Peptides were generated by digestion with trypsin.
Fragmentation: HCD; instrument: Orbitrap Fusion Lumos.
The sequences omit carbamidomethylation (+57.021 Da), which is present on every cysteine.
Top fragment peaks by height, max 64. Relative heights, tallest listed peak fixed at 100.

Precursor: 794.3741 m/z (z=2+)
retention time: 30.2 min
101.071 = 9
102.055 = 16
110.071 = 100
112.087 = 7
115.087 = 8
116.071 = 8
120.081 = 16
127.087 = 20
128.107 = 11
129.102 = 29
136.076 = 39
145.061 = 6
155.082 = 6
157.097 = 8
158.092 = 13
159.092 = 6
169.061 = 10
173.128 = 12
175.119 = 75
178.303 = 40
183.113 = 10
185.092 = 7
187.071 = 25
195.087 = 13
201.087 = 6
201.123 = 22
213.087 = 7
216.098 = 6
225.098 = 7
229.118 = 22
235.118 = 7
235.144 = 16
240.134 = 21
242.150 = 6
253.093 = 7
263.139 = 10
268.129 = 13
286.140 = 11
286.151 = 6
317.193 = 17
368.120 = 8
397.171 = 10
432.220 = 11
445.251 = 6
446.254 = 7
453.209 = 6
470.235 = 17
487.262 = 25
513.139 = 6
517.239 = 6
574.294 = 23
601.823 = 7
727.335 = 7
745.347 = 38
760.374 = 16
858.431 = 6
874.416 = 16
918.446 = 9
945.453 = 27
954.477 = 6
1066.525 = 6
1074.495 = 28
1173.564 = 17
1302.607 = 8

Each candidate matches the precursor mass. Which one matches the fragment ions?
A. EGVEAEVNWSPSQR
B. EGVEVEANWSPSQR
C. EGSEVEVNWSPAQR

Answer: B (EGVEVEANWSPSQR).

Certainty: 0.99
Fragment ions: 101.071 (Imm-Q) | 102.055 (a1) | 112.087 (Imm-R-NH3) | 158.092 (y1-NH3) | 159.092 (Imm-W) | 169.061 (b2-H2O) | 175.119 (y1) | 187.071 (b2) | 268.129 (b3-H2O) | 286.140 (b3) | 286.151 (y2-NH3) | 397.171 (b4-H2O) | 470.235 (y4-NH3) | 487.262 (y4) | 574.294 (y5) | 760.374 (y6) | 874.416 (y7) | 945.453 (y8) | 1074.495 (y9) | 1173.564 (y10) | 1302.607 (y11)